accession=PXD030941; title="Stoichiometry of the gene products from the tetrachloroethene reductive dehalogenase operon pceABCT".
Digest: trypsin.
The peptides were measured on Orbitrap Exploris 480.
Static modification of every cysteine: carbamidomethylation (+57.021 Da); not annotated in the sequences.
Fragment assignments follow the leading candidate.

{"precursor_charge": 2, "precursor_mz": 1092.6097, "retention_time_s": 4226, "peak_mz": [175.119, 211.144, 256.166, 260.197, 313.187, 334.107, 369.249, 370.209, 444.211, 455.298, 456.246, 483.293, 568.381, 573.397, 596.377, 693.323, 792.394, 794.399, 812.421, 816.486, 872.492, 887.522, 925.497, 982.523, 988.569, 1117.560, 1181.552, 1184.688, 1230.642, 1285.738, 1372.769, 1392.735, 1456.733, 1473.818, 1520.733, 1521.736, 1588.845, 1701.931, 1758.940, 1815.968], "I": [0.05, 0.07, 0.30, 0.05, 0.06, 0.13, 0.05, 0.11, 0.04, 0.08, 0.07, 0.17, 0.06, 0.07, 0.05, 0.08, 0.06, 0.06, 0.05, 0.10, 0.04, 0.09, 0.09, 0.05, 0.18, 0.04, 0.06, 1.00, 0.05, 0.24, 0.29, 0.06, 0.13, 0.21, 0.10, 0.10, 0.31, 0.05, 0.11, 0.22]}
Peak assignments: {"260.197": "y2", "573.397": "y5", "816.486": "y7", "887.522": "y8", "988.569": "y9", "1184.688": "y11", "1285.738": "y12", "1372.769": "y13", "1473.818": "y14", "1588.845": "y15", "1701.931": "y16", "1758.940": "y17", "1815.968": "y18", "256.166": "b3", "369.249": "b4", "483.293": "b6", "596.377": "b7", "982.523": "b11-H2O", "455.298": "a6", "568.381": "a7", "444.211": "internal-NESL"}
Assignment: AAILGGLDTSTPVTANESLILK
Chance of being right: 0.99
Alternatives: none in contention
Elemental formula: C96H166N24O33
Bonds covered: 14 of 21
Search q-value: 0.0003
Neutral mass: 2183.205 Da
Order not fixed by the main ion series: A1-I3, P12-V13, N16-E17, S18-I20, L21-K22